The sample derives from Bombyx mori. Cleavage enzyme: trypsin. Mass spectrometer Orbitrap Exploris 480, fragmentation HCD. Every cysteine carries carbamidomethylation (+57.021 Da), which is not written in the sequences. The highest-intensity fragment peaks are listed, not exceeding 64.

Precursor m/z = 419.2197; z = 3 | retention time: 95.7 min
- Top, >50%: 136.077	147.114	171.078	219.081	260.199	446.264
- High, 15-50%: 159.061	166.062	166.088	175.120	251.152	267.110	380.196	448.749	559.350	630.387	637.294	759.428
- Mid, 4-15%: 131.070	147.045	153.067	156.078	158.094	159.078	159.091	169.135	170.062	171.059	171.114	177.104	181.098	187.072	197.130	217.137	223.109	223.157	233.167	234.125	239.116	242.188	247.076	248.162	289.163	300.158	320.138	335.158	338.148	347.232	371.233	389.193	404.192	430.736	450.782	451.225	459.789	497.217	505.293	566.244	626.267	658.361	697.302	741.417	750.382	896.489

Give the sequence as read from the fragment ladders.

The precursor sits at m/z 419.2197 with charge 3+, so the neutral mass is 1254.637 Da.

Starting from water plus a proton (19.018), the y series reads from the C-terminus:
y1 147.114: +128.096 = K
y2 260.199: +113.085 = L/I
y ion 446.264: +186.065 = a gap that may be W, or A + D, or E + G (this step gives no order)
y ion 559.350: +113.086 = L/I
y ion 630.387: +71.037 = A
y ion 759.428: +129.041 = E
y ion 896.489: +137.061 = H
From the final y ion to the whole peptide (MH+): 359.16 = a gap, not read here

Stepping through the b ions from the N-terminus, beginning from a proton (1.007):
b2 247.076: +246.069 = a gap that may be D + M (this step gives no order)
b4 497.217: +250.141 = a gap that may be H + L/I (this step gives no order)
b5 626.267: +129.050 = E
b6 697.302: +71.035 = A

Between the cleavages of b 247.076 and y 896.489, by the precursor mass: 113.09 = L/I

Sequence with mass gaps: [246.069 Da]LHEAL[186.065 Da]LK. I and L are not distinguished.

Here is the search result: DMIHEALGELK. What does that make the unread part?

DM weighs 246.067, for the gap of 246.069.
GE weighs 186.064, for the gap of 186.065.
Calculated mass 1254.628 Da; observed 1254.637 Da.

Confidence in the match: confident, 99%
Annotation:
147.114	y1+
219.081	a2+
242.188	y2-H2O+
247.076	b2+
260.199	y2+
300.158	int. LGE
320.138	int. HEA-H2O
338.148	int. HEA
371.233	y3-H2O+
380.196	int. IHE
446.264	y4+
448.749	y8++
497.217	b4+
505.293	y9++
559.350	y5+
626.267	b5+
630.387	y6+
697.302	b6+
741.417	y7-H2O+
759.428	y7+
896.489	y8+